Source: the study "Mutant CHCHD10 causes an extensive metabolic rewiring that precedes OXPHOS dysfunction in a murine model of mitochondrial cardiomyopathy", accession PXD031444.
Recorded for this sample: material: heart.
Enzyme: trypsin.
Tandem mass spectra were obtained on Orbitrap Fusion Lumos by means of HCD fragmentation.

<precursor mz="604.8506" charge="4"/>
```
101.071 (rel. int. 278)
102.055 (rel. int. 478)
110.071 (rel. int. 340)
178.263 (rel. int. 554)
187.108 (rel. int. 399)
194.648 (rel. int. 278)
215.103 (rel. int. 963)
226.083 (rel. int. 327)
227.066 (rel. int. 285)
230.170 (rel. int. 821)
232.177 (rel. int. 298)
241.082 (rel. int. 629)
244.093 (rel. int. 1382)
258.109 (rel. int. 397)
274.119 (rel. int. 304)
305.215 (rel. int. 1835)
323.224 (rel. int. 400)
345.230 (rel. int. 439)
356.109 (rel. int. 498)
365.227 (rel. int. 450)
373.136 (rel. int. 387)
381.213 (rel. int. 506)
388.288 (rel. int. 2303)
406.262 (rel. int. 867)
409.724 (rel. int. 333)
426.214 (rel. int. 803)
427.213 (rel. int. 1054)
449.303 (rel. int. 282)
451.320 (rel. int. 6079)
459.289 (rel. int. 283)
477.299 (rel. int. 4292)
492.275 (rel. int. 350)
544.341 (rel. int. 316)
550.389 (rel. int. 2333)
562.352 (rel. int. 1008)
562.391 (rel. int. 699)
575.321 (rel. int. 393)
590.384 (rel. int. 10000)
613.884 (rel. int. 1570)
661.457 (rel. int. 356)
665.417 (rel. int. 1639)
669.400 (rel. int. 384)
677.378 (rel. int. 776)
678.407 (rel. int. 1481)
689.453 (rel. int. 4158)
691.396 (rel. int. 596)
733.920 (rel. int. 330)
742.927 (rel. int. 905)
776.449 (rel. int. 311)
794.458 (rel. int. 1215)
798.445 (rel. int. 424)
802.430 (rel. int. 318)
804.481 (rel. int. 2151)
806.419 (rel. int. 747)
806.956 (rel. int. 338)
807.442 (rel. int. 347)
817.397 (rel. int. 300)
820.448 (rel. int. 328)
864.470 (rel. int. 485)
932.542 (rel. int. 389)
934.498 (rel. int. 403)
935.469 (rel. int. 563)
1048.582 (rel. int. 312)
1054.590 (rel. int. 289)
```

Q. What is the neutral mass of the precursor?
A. The value is 2415.373 Da, the product of (m/z − 1.00728) and 4.

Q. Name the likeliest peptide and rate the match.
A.
- (tmtpro)-TALVDQEEK(tmtpro)EDVK(tmtpro), 99%

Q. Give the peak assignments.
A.
y1	451.320
y2	550.389
y3	665.417
y4	794.458
y5^2	613.884
y6^2	678.407
y7^2	742.927
y8^2	806.956
y9^2	864.470
b1	406.262
b2	477.299
b3	590.384
b4	689.453
b5	804.481
b6	932.542
y4-H2O	776.449
y6-H2O^2	669.400
y7-H2O^2	733.920
y8-NH3^2	798.445
b2-H2O	459.289
a2	449.303
a3	562.391
a4	661.457
internal VD-CO	187.108
internal VD	215.103
internal DQ	244.093
internal QE	258.109
internal DQE	373.136
internal EK(tmtpro)-H2O	544.341
internal EK(tmtpro)	562.352
internal K(tmtpro)ED	677.378
internal EEK(tmtpro)	691.396
internal EK(tmtpro)ED	806.419
immonium Q	101.071
immonium E	102.055
tag ion	305.215